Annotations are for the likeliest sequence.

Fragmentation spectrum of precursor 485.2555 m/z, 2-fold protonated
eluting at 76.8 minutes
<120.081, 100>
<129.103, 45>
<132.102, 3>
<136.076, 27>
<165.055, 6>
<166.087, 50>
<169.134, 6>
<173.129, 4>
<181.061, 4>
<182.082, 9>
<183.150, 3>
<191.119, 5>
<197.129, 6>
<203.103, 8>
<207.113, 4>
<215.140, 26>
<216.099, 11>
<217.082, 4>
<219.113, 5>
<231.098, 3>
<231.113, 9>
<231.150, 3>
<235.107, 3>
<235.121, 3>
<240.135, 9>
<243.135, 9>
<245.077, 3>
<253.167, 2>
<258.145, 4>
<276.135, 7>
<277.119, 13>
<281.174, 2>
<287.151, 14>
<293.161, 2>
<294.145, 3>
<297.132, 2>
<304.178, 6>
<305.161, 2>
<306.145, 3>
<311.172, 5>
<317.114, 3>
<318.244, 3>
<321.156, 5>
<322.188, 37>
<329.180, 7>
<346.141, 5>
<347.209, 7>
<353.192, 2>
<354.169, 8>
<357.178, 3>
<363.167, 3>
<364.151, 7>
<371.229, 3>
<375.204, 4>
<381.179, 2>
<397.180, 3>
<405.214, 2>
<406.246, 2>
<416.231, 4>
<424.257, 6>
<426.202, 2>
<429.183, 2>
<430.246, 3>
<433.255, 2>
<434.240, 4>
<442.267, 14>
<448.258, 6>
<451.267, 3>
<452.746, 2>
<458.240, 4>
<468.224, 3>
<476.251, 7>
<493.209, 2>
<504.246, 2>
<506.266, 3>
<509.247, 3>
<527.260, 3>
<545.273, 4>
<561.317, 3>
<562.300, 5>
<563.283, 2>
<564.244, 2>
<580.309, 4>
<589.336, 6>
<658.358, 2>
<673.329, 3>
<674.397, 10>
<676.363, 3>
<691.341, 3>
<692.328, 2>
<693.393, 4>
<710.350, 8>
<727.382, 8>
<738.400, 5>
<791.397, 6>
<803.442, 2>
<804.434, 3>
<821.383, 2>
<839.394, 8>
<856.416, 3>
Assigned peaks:
166.087  y1
294.145  y2
381.179  y3
727.382  y6
856.416  y7
243.135  b2
371.229  b3
442.267  b4
589.336  b5
676.363  b6
804.434  b7
276.135  y2-H2O
277.119  y2-NH3
363.167  y3-H2O
364.151  y3-NH3
710.350  y6-NH3
839.394  y7-NH3
424.257  b4-H2O
658.358  b6-H2O
215.140  a2
476.251  precursor-H2O++
306.145  internal AFS
311.172  internal EKA-H2O
329.180  internal EKA
347.209  internal KAF
434.240  internal KAFS
120.081  immonium F
Peptide matches:
- LEKAFSQF (confident, 99%)
Elemental formula: C46H68N10O13; Theoretical neutral mass: 968.4967 Da; Precursor error: -0.3 ppm; Residues whose order the peaks leave open: none

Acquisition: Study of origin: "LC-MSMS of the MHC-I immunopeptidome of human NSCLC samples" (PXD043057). Derived from Homo sapiens. Conditions of this sample: material: lung tumor tissue; clinical group: non-small cell lung carcinoma; extract: MHC class I immunoprecipitation (W6/32), eluted peptides. Peptides analyzed as is, no protease digest. Instrument used: orbitrap.